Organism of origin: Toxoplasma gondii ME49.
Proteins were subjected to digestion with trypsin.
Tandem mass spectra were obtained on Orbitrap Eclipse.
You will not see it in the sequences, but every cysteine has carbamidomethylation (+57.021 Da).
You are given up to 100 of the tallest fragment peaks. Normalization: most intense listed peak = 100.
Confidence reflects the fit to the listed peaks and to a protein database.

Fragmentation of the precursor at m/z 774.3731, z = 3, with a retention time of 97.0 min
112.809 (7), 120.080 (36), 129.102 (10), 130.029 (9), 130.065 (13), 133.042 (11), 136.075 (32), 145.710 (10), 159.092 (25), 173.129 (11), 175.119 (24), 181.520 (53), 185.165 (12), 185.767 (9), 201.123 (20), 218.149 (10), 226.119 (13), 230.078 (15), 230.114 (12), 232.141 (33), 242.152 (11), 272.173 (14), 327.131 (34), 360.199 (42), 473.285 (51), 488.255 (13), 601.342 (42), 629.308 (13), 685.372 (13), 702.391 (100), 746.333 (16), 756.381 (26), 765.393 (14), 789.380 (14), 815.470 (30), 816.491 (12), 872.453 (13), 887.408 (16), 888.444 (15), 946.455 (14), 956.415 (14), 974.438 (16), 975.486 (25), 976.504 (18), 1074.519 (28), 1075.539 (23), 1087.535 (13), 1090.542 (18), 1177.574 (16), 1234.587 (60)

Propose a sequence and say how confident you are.
LSPGGDFGGWLGSDCLTQLQGR [high, 99%]

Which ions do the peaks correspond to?
* 702.39 = y6
* 1234.59 = y11
* 473.29 = y4
* 601.34 = y5
* 360.20 = y3
* 120.08 = imm F
* 327.13 = internal-PGGD
* 232.14 = y2
* 815.47 = y7
* 159.09 = imm W
* 175.12 = y1
* 201.12 = b2
* 1090.54 = y9
* 974.44 = b10
* 1177.57 = y10
* 230.08 = internal-GGD
* 946.46 = y17-H2O++
* 1087.54 = b11
* 488.26 = y8++
* 685.37 = y6-NH3
* 230.11 = internal-TQ
* 133.04 = imm C(cam)
* 242.15 = internal-QL
* 173.13 = a2